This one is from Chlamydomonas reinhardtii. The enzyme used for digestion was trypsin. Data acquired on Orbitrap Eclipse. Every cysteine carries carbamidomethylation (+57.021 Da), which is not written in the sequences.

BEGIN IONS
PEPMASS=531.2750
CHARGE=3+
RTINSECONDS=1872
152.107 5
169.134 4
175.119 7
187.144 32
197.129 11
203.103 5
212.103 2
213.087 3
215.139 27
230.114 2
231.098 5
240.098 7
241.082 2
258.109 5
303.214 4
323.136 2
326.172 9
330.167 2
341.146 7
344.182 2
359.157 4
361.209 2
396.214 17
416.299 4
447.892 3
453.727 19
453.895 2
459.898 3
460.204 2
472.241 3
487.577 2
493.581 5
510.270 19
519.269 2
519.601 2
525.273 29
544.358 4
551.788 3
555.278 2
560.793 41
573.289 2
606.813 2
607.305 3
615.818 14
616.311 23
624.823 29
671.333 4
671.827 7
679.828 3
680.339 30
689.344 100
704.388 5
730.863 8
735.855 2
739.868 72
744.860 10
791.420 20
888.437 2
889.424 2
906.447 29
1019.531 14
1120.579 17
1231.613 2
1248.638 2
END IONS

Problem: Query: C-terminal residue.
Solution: Arginine (R)

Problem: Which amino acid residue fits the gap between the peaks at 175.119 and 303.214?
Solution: The spacing of 128.095 matches lysine (K), whose residue mass is 128.095.

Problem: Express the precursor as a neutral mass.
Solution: Take the m/z, subtract 1.00728, multiply what remains by 3, and you get 1590.803 Da.

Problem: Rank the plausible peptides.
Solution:
1. LTEQTLDSCQLKR - high, 99%

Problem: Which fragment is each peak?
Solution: 175.12 = y_1+, 187.14 = a_2+, 197.13 = b_2-H2O+, 203.10 = internal-TE-CO, 212.10 = internal-QT-H2O, 213.09 = internal-TE-H2O, 215.14 = b_2+, 230.11 = internal-QT, 231.10 = internal-TE, 240.10 = internal-EQ-H2O, 258.11 = internal-EQ, 303.21 = y_2+, 326.17 = b_3-H2O+, 330.17 = internal-TLD, 341.15 = internal-TEQ-H2O, 344.18 = b_3+, 359.16 = internal-TEQ, 396.21 = y_6++, 416.30 = y_3+, 453.73 = y_7++, 459.90 = y_11+++, 460.20 = internal-TEQT, 472.24 = b_4+, 493.58 = y_12+++, 510.27 = y_8++, 525.27 = precursor-H2O+++, 544.36 = y_4+, 551.79 = y_9-H2O++, 555.28 = b_5-H2O+, 560.79 = y_9++, 573.29 = b_5+, 615.82 = y_10-H2O++, 616.31 = y_10-NH3++, 624.82 = y_10++, 680.34 = y_11-H2O++, 689.34 = y_11++, 704.39 = y_5+, 730.86 = y_12-H2O++, 739.87 = y_12++, 791.42 = y_6+, 888.44 = b_8+, 889.42 = y_7-NH3+, 906.45 = y_7+, 1019.53 = y_8+, 1120.58 = y_9+, 1231.61 = y_10-NH3+, 1248.64 = y_10+